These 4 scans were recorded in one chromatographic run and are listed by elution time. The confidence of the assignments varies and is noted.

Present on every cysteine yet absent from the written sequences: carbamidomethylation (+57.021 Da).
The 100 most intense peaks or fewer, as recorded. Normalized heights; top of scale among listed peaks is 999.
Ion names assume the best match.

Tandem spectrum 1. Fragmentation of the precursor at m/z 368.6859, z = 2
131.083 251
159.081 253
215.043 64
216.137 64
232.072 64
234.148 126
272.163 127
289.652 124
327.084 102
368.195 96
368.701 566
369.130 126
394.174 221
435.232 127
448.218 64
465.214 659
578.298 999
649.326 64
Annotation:
234.148	y2
394.174	y3
465.214	y4
578.298	y5
289.652	y5^2
649.326	y6
272.163	b3
216.137	y2-H2O
131.083	a2
Suggested sequence: SALACSK (very high, 99%)
Chemical formula: C29H53N9O11S
Calculated mass: 735.3585 Da
Mass error: -1.7 ppm
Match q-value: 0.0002
From protein: Aminopeptidase N (Anpep, P97449)
Position in protein: 829-835
Residues whose order the peaks leave open: S6-K7

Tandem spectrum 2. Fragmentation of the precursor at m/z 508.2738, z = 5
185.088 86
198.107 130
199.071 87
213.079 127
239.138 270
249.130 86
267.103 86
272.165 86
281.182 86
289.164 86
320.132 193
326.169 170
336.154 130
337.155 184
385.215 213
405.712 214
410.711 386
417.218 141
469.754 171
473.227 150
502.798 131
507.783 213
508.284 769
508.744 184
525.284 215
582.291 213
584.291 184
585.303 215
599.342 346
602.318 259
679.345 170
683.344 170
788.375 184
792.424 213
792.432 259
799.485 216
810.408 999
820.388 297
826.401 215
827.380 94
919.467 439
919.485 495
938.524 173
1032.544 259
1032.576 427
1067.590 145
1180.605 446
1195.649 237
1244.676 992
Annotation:
385.215	y3
585.303	y5
810.408	y7
405.712	y7^2
938.524	y8
469.754	y8^2
1180.605	y10
584.291	b5
683.344	b6
410.711	b7^2
919.485	b8
1032.576	b9
525.284	y9-NH3^2
582.291	y10-NH3^2
Suggested sequence: LGFHEVHVLPDINQKPQAEHTK (high, 90%)
Chemical formula: C114H177N33O33
Calculated mass: 2536.3187 Da
Mass error: +5.5 ppm
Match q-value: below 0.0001
From protein: Solute carrier family 12 member 3 (Slc12a3, P59158)
Position in protein: 869-890
Residues whose order the peaks leave open: L1-E5, P10-I12, N13-Q14, P16-Q17, A18-E19, H20-K22

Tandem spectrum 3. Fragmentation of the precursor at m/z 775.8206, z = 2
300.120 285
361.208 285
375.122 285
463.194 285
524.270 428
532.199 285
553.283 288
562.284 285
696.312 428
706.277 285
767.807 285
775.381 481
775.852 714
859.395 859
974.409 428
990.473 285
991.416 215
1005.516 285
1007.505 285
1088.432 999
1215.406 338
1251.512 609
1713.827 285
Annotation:
524.270	y3
696.312	y5
974.409	y7
1088.432	y8
1251.512	y9
463.194	b4
Suggested sequence: ANNYNDYGDYWR (high, 90%)
Chemical formula: C69H87N19O23
Calculated mass: 1549.6222 Da
Mass error: +2.9 ppm
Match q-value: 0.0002
From protein: Angiotensin-converting enzyme 2 (Ace2, Q8R0I0)
Position in protein: 193-204
Residues whose order the peaks leave open: A1-N3, D6-Y7, G8-D9, Y10-R12

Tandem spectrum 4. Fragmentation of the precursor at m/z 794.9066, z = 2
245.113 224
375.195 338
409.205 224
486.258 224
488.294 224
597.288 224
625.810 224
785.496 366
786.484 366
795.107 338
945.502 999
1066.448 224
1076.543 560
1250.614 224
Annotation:
945.502	y8
1076.543	y9
1250.614	y11
625.810	y11^2
245.113	y2-NH3
409.205	b4-NH3
Suggested sequence: QPLSSMCPSIILDK (low, 60%)

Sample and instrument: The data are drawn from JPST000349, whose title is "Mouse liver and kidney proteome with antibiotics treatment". Sample: Mus musculus. The sample: material: kidney. Protease: trypsin. Instrument | TripleTOF 5600.